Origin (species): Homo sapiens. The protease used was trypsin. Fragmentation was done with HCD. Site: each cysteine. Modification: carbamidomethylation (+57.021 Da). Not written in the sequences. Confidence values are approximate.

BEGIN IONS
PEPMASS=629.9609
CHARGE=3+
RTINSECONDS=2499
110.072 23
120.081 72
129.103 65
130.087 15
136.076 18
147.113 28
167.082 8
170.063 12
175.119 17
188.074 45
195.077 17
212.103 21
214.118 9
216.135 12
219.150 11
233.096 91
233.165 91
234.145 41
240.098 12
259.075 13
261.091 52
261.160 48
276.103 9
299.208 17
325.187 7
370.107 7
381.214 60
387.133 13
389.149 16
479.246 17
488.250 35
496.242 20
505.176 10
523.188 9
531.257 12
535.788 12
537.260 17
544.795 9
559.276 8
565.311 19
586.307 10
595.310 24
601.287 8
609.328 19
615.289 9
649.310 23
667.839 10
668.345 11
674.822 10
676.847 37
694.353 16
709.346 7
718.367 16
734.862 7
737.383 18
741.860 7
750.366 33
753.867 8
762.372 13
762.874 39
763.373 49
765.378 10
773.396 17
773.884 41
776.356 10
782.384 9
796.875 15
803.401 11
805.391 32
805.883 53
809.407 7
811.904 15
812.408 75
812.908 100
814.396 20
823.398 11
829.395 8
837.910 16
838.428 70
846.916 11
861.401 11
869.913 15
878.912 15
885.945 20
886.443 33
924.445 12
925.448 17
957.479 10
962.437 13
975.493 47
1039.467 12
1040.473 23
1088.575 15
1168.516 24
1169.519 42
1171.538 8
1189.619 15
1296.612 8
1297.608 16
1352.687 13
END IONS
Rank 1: MEQM[Oxidation]YTLHTQLDFSK - very strong, 99%
Mods: oxidation on M4 | Cleavages seen: 14 of 14 | From protein: Rho guanine nucleotide exchange factor 16 (ARHGEF16, Q5VV41) | Protein's organism: Homo sapiens | Observed mass: 1886.861 Da | Residues the ladder does not order: none
Fragment annotation:
a2 233.096
immonium F 120.081
y7 838.428
y1-H2O 129.103
y3 381.214
y13-NH3++ 805.883
b2 261.091
y8 975.493
y2 234.145
y11++ 676.847
y8++ 488.250
y12++ 750.366
y13-H2O++ 805.391
y1 147.113
y10++ 595.310
immonium H 110.072
y13++ 814.396
y4 496.242
y5 609.328
immonium Y 136.076
y6 737.383
y8-H2O++ 479.246
y12-CH4SO++ 718.367
b3 389.149
y1-NH3 130.087
y10 1189.619
y9 1088.575
y14++ 878.912
y14-H2O++ 869.913
y11 1352.687
y9-H2O++ 535.788
y2-H2O 216.135
y14-CH4SO++ 846.916
y11-H2O++ isotope 668.345
y8-H2O 957.479
y10-H2O++ 586.307
y11-H2O++ 667.839
y9++ 544.795
internal QM[Oxidation] 276.103